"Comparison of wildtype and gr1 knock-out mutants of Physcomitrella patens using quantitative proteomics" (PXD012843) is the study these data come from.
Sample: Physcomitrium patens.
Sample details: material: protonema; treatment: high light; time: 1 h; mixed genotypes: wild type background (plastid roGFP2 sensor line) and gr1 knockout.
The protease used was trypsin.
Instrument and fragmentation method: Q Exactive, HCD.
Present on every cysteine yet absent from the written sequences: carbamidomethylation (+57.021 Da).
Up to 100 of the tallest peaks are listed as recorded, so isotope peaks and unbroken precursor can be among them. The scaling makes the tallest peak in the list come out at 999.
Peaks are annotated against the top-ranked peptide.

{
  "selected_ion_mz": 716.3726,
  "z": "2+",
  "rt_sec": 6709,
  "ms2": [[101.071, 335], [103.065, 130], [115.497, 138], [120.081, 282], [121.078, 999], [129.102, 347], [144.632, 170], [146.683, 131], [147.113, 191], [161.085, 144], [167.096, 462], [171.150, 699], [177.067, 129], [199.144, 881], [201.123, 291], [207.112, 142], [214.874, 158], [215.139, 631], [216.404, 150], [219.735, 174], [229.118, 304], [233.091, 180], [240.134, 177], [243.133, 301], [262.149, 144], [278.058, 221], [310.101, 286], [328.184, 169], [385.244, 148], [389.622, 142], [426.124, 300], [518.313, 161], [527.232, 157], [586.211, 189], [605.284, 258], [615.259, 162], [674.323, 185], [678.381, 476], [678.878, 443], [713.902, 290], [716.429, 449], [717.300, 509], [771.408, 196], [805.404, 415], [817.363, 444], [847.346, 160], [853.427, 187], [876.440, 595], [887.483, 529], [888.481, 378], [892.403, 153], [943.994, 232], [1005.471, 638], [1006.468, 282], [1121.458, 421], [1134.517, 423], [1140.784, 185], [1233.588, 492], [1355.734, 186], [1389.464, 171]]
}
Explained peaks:
262.149 y2 +SR
605.284 y5 +DVE
805.404 y7 +SL
876.440 y8 +A
1005.471 y9 +E
1134.517 y10 +E
1233.588 y11 +V
199.144 b2 +VV
171.150 a2
328.184 int(VVE)
1006.468 y9 13C
Proposed peptides:
  VVVEEASLDVESR | 99%
Chemical formula: C60H102N16O24 | Calculated monoisotopic mass: 1430.7253 Da | Share of listed intensity explained: 27% | Species: Physcomitrium patens